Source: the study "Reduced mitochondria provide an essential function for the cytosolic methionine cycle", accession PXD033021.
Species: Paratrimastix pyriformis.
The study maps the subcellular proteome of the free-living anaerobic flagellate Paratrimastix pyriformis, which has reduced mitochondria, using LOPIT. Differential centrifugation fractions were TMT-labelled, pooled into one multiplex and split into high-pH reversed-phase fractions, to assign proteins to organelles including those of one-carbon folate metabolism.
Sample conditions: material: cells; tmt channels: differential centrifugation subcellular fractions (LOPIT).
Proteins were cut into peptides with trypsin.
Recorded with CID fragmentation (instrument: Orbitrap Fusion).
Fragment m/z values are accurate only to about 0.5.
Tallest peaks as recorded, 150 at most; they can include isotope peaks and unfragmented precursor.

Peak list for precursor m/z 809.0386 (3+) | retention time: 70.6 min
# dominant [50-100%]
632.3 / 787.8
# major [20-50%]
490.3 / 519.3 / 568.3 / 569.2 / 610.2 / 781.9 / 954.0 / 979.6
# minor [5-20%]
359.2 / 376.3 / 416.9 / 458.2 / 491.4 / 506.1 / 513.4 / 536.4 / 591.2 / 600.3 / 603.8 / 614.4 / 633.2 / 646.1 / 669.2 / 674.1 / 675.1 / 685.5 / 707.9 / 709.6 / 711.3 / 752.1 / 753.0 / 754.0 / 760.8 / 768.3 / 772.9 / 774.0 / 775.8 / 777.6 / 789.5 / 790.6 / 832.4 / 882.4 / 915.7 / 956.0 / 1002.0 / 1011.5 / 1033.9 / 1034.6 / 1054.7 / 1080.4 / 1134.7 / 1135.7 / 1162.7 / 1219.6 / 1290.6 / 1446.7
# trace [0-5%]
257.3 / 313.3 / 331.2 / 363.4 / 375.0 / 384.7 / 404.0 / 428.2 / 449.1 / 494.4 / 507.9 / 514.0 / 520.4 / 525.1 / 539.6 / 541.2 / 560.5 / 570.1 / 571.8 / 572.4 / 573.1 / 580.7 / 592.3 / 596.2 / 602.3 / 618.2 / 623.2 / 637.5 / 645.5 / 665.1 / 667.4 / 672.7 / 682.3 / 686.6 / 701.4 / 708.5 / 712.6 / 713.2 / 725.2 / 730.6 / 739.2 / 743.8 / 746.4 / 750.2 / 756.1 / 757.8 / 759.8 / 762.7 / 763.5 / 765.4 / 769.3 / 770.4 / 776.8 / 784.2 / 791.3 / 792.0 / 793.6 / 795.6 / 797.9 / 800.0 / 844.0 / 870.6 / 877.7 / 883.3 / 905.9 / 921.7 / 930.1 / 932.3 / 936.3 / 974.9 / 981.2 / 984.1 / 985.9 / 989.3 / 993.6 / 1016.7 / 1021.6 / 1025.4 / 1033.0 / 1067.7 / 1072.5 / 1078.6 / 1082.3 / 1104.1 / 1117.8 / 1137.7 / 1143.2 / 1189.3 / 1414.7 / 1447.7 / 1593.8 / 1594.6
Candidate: [+229.1629]-EC[+57.0215]PHEEC[+47.9847]GAGVFM[+15.9949]ATHK[+229.1629] (confidence 90%)
Elemental formula: C95[13C]8H159N25[15N]2O34S3
Mass error: +1.1 ppm
Source protein: 40S ribosomal protein S27a (PAPYR_4558, A0ABQ8UM12)
Location: 64-80
Protein's organism: Paratrimastix pyriformis
Observed mass: 2424.094 Da
Order not shown by the fragments: P3-E5
Marked peaks: 359.2 is b1 | 376.3 is y1 | 416.9 is y5++ | 490.3 is y6++ | 513.4 is y2 | 519.3 is b2 | 520.4 is b2 M+1 | 568.3 is y8++ | 610.2 is b8++ | 614.4 is y3 | 632.3 is y10++ | 646.1 is b9++ | 667.4 is y4-H2O | 685.5 is y4 | 686.6 is y4 M+1 | 707.9 is y11++ | 832.4 is y5 | 882.4 is b5 | 883.3 is b5 M+1 | 954.0 is y15++ | 979.6 is y6 | 1011.5 is b6 | 1078.6 is y7 | 1135.7 is y8 | 1219.6 is b8 | 1290.6 is b9 | 1414.7 is y11 | 1446.7 is b11 | 1447.7 is b11 M+1